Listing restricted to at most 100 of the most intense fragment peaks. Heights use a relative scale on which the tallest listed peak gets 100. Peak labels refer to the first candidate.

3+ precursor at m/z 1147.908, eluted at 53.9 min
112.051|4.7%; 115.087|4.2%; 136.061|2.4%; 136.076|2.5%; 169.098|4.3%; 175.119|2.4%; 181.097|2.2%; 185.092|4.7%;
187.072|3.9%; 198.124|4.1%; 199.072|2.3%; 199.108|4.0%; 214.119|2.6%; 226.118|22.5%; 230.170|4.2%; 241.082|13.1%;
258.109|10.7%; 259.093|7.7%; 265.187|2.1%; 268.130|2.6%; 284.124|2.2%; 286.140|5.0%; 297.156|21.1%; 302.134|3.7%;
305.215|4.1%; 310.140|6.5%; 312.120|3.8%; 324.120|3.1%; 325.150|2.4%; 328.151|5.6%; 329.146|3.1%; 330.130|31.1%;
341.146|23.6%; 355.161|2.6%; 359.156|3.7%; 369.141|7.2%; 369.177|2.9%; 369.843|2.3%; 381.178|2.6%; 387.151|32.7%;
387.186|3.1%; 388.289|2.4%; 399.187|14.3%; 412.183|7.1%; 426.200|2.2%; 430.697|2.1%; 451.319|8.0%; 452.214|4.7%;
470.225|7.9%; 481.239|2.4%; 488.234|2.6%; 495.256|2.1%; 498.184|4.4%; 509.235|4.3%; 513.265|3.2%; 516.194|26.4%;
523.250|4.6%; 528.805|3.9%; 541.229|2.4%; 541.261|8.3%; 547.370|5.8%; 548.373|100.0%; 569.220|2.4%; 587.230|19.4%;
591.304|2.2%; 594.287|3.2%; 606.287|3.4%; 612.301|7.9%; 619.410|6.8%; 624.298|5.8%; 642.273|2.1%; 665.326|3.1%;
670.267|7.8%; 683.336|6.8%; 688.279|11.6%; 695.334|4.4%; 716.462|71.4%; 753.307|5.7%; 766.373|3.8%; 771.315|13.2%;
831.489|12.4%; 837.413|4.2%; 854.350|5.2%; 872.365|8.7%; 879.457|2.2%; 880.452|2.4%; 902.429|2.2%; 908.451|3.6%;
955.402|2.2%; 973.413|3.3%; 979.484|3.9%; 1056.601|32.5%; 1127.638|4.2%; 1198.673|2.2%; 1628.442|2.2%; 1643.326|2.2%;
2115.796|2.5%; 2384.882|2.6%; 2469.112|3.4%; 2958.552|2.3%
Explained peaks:
ion	m/z
internal-AP	169.098
internal-PT-H2O	181.097
internal-GE	187.072
internal-PQ-CO	198.124
internal-PT	199.108
internal-AAA	214.119
internal-PQ	226.118
b2-H2O	241.082
internal-EAG	258.109
b2	259.093
internal-DPA	284.124
internal-PQA	297.156
a3	302.134
intact tag	305.215
internal-PTE-H2O	310.140
b3-H2O	312.120
internal-PTE	328.151
internal-AGEA	329.146
b3	330.130
internal-PQD	341.146
a4	359.156
b4-H2O	369.141
internal-DPAP	381.178
b4	387.151
internal-APTE	399.187
internal-APQD	412.183
y1	451.319
internal-PTEAA	470.225
internal-PQAPT	495.256
b5-H2O	498.184
internal-PQDPA	509.235
b5	516.194
y7^2	528.805
internal-PTEAAA	541.261
y2	548.373
b6-H2O	569.220
b6	587.230
internal-PQDPAP	606.287
y3	619.410
internal-PQAPTE	624.298
b7-H2O	670.267
b7	688.279
y4	716.462
b8-H2O	771.315
y5	831.489
b9-H2O	872.365
b10-H2O	973.413
y7	1056.601
y8	1127.638
y9	1198.673
Proposed sequence: [Acetyl]-SEAGEATTTTTTTLPQAPTEAAAAAPQDPAPK[TMTpro]
Reliability: 90%
Also possible: none close
Modified residues: acetylation on the N-terminus and a TMTpro tag on K32; Molecular formula: C140[13C]7H238N36[15N]2O56; Cleavages seen: 14 of 31; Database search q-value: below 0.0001; Protein match: Y-box-binding protein 3 (YBX3, P16989); Measured neutral mass: 3440.702 Da

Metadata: Taxonomy: Homo sapiens. The protease here was trypsin. For these measurements the instrument was Orbitrap Exploris 480 and fragmentation was done by HCD.